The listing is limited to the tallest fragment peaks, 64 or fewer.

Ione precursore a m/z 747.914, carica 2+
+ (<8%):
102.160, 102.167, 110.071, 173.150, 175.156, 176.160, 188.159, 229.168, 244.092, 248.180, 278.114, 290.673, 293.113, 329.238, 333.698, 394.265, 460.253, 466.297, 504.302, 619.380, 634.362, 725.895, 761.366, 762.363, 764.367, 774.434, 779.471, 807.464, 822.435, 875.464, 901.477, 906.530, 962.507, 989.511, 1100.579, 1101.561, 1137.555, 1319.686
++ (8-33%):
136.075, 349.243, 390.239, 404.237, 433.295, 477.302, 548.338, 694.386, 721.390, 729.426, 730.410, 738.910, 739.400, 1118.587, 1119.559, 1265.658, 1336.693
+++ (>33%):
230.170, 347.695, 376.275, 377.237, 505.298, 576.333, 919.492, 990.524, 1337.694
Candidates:
* [TMT6plex]-FQAPTSEEK[TMT6plex], confident
Mods: a TMT 6/10/11-plex tag on the N-terminus and a TMT 6/10/11-plex tag on K9; Calculated mass: 1493.8132 Da; Bonds covered: 7 of 8; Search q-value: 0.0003; From protein: Pleckstrin homology domain containing O2 (PLEKHO2, A0A8V0ZAA0)
Annotated peaks: 376.275 y1 +K[TMT6plex]; 634.362 y3 +EE; 721.390 y4 +S; 822.435 y5 +T; 919.492 y6 +P; 460.253 y6(2+); 1118.587 y8 +QA; 377.237 b1 +[TMT6plex]-F; 505.298 b2 +Q; 576.333 b3 +A; 774.434 b5 +PT; 1119.559 b8 +SEE; 901.477 y6-H2O; 1100.579 y8-H2O; 349.243 a1; 477.302 a2; 548.338 a3; 738.910 precursor-H2O(2+); 739.400 precursor-NH3(2+); 230.170 whole tag

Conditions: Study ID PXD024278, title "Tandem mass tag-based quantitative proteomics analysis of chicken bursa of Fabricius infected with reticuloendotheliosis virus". The sample under study is from Gallus gallus. Conditions of this sample: strain: specific-pathogen-free chicken; material: bursa of Fabricius; fraction: 8. The sample was digested using trypsin. Peptides were fragmented with HCD and the spectra were recorded on Q Exactive Plus.